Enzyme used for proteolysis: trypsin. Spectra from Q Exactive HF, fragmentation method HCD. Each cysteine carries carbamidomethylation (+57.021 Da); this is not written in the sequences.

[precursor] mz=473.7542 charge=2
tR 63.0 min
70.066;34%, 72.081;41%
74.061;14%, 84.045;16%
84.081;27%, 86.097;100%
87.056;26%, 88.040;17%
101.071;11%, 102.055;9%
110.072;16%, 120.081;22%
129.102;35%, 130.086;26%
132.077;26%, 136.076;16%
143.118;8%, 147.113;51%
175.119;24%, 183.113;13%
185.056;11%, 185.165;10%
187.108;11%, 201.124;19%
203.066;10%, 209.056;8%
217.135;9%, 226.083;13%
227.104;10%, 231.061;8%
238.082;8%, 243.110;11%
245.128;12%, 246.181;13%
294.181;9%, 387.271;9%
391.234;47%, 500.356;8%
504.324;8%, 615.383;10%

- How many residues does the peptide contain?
  The peptide is 8 residues long.

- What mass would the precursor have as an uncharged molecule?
  945.494 Da [(m/z − 1.00728) × 2].

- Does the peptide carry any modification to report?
  No, none.

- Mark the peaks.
  70.066	immonium P
84.045	immonium E-H2O
84.081	immonium K-NH3
86.097	immonium L/I
87.056	a1
101.071	immonium Q
102.055	immonium E
120.081	immonium F
129.102	y1-H2O
130.086	y1-NH3
147.113	y1
217.135	int. PF-CO
226.083	b2-NH3
243.110	b2
245.128	int. PF
294.181	y2
391.234	y3
504.324	y4

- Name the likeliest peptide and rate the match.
  NQAEIPFK (confidence 0.99)

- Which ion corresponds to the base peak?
  The ion at m/z 86.097 is immonium L/I, corresponding to the immonium ion of leucine or isoleucine.

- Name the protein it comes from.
  Cytoplasmic aconitate hydratase (aco-1, Q23500, Caenorhabditis elegans), residues 70 to 77.

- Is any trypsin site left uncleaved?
  Zero missed sites.